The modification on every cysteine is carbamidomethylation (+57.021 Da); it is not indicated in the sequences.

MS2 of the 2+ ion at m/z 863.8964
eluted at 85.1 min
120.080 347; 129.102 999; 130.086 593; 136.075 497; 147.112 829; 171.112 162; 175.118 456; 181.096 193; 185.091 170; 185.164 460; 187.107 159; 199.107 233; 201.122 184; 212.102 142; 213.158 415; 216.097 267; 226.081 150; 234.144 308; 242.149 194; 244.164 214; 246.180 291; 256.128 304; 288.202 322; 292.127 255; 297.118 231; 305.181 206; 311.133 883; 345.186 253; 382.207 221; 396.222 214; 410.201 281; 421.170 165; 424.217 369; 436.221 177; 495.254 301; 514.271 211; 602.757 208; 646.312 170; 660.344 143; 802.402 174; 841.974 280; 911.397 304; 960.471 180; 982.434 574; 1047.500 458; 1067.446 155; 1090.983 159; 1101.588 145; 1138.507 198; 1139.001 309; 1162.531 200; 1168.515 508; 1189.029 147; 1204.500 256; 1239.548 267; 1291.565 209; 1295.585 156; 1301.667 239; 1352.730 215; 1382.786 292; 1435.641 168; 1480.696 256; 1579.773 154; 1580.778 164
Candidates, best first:
- [-17.0265]-QNALLHQQMDEMASK | 99%
Modifications: cyclisation to pyroglutamate on the N-terminus | Molecular formula: C71H115N21O25S2 | Calculated monoisotopic mass: 1725.7814 Da | Error: -1.8 ppm | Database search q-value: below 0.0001 | Source protein: Translocated promoter region, nuclear basket protein (TPR, A0A671VJL2) | Location: 1117-1131 | Species: Sparus aurata | Neutral mass: 1725.778 Da | Order taken from the database: Q1-N2, Q7-M9
Assignments:
m/z 129.102: y1-H2O
m/z 130.086: y1-NH3
m/z 147.112: y1
m/z 226.081: b2
m/z 234.144: y2
m/z 297.118: b3
m/z 305.181: y3
m/z 382.207: a4
m/z 410.201: b4
m/z 436.221: y4
m/z 602.757: y10^2+
m/z 660.344: b6
m/z 1047.500: b9
m/z 1067.446: y9
m/z 1162.531: b10
m/z 1204.500: y10
m/z 1291.565: b11
Likely co-fragmented peptide: SQNCAWACTNDVFR, 2+, precursor 864.86. Ions: y1 175.118, b2 216.097, y7 911.397, y8 982.434, y9 1168.515, y10 1239.548

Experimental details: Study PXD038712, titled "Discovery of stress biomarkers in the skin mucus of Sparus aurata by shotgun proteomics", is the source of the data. Source organism: Sparus aurata. The sample: material: skin mucus; treatment: hypoxia. The enzyme used for digestion was trypsin. Acquisition instrument: Q Exactive.